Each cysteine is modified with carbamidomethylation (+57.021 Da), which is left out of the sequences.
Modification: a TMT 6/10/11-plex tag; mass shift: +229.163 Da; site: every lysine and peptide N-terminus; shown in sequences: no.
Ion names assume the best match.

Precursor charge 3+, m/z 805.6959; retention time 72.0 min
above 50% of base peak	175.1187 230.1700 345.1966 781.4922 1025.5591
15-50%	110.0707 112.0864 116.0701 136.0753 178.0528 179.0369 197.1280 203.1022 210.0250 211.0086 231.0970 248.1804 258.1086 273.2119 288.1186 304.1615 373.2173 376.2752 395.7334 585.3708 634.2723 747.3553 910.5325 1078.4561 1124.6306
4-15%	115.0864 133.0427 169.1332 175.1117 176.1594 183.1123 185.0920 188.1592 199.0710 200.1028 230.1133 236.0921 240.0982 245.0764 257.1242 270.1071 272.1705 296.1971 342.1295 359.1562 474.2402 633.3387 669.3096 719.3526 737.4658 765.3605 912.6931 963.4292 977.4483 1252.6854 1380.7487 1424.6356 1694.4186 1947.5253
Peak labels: 175.1187 -> y_1 | 304.1615 -> y_2 | 395.7334 -> y_4++ | 669.3096 -> y_9++ | 345.1966 -> b_1 | 474.2402 -> b_2 | 634.2723 -> b_3 | 747.3553 -> b_4 | 963.4292 -> b_6 | 1078.4561 -> b_7 | 112.0864 -> imm R-NH3 | 133.0427 -> imm C(cam) | 230.1700 -> tag ion
Leading candidate: N[Deamidated]ECISEDMGDEDKEER - almost certain, 99%
PTMs: deamidation on N1 | Theoretical neutral mass: 2414.0619 Da | Precursor error: +1.6 ppm | Explained intensity: 31% | Bonds covered: 9 of 15 | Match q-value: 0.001 | Protein: BRCA1-A complex subunit RAP80 (UIMC1, Q96RL1) | Position in protein: 346-361 | Organism: Homo sapiens | Precursor neutral mass: 2414.066 Da

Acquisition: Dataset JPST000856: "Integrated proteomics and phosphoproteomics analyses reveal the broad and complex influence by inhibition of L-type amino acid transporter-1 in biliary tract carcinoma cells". The sample derives from Homo sapiens. The sample: strain: KKU-213; material: biliary tract cancer cells; extract: whole proteome. The enzyme used for digestion was trypsin. Which instrument? Q Exactive.